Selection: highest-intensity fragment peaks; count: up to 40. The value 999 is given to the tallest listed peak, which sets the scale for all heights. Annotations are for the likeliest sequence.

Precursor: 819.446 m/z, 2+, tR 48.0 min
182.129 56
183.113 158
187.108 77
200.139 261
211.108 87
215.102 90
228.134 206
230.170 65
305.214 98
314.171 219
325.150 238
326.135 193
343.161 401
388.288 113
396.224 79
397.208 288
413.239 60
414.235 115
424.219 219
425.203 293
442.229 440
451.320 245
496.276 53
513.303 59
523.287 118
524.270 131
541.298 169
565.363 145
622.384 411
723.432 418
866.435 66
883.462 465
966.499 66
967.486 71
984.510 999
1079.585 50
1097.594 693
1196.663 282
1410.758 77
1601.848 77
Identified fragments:
int. VD-CO: 187.108
a2: 200.139
b2-NH3: 211.108
int. VD: 215.102
b2: 228.134
whole tag: 305.214
int. VDV: 314.171
b3-H2O: 325.150
b3-NH3: 326.135
b3: 343.161
int. VDVV: 413.239
a4: 414.235
b4-H2O: 424.219
b4-NH3: 425.203
b4: 442.229
y1: 451.320
a5: 513.303
b5-H2O: 523.287
b5-NH3: 524.270
b5: 541.298
y2: 565.363
y3: 622.384
y4: 723.432
y5-NH3: 866.435
y5: 883.462
y6-H2O: 966.499
y6-NH3: 967.486
y6: 984.510
y7-H2O: 1079.585
y7: 1097.594
y8: 1196.663
y10: 1410.758
Top candidate: QVDVVITC[Carbamidomethyl]TGNK[TMTpro]
Match probability: 0.99
Mods: carbamidomethylation on C8 and a TMTpro tag on K12
Calculated mass: 1636.8779 Da
Explained intensity: 89%
Bond coverage: 10 of 11
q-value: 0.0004
From protein: S-adenosylhomocysteine hydrolase-like protein 1 (Ahcyl1, B5DFN2)
Protein's organism: Rattus norvegicus
Neutral mass: 1636.877 Da
Order not fixed by the main ion series: Q1-V2

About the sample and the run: Species: Rattus norvegicus. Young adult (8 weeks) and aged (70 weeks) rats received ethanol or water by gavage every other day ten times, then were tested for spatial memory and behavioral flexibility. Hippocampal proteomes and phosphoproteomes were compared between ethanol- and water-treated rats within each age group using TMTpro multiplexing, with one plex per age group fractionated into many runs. Sample details: material: hippocampus; time: young adult (8 weeks old at start); tmt mix: ethanol gavage and water gavage rats; fraction: 18. The digesting enzyme was trypsin. Spectra from Q Exactive HF.